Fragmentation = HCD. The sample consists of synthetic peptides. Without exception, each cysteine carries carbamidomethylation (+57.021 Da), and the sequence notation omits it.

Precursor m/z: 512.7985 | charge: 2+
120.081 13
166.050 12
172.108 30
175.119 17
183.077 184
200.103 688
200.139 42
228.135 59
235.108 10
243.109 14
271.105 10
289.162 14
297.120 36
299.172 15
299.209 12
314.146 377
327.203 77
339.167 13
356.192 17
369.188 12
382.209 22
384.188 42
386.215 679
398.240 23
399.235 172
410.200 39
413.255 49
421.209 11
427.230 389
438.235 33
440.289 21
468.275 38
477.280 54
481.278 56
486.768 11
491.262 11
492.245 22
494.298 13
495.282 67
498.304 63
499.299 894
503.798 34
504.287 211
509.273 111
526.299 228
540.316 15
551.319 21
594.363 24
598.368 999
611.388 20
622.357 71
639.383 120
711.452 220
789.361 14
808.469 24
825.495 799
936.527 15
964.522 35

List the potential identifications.
AQNLVLPNR - near certain

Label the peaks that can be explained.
{"y1": 175.119, "y2": 289.162, "y3": 386.215, "y4": 499.299, "y5": 598.368, "y6": 711.452, "y7": 825.495, "y7++": 413.255, "y8++": 477.280, "b2": 200.103, "b3": 314.146, "b4": 427.230, "b5": 526.299, "b6": 639.383, "y3-NH3": 369.188, "y7-NH3": 808.469, "y8-NH3": 936.527, "b2-NH3": 183.077, "b3-NH3": 297.120, "b4-NH3": 410.200, "b5-NH3": 509.273, "b6-NH3": 622.357, "a2": 172.108, "a4": 399.235, "a5": 498.304, "a6": 611.388, "parent-H2O++": 503.798, "parent-NH3++": 504.287, "int NL-CO": 200.139, "int NL": 228.135, "int QN": 243.109, "int NLV": 327.203, "int QNL": 356.192, "int NLVL": 440.289}

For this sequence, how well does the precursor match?
With a calculated m/z of 512.7985, the error comes to -0.1 ppm.